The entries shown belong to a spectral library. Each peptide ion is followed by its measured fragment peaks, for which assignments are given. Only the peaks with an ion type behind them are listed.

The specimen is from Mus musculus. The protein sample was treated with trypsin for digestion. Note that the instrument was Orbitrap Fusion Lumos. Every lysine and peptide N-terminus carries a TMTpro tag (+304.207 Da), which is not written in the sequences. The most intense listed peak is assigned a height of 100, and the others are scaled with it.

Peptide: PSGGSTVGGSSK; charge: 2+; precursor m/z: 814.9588
(305.214 60) cleaved tag
(451.319 39) y1
(489.299 26) b2
(538.352 21) y2
(546.320 19) b3
(603.341 21) b4
(625.383 20) y3
(662.381 10) a5
(682.405 29) y4
(690.373 24) b5
(739.425 100) y5
(763.429 7) a6
(773.408 15) b6-H2O
(791.420 43) b6
(805.952 24) prec-H2O^2
(838.492 30) y6
(862.493 18) a7
(872.476 17) b7-H2O
(890.489 45) b7
(939.544 18) y7
(947.507 23) b8
(1004.529 16) b9
(1026.571 13) y8
(1083.593 12) y9
(1091.564 18) b10
(1140.615 17) y10
(1160.595 8) b11-H2O
(1178.592 12) b11
(1227.639 13) y11
Chance of being right: 99%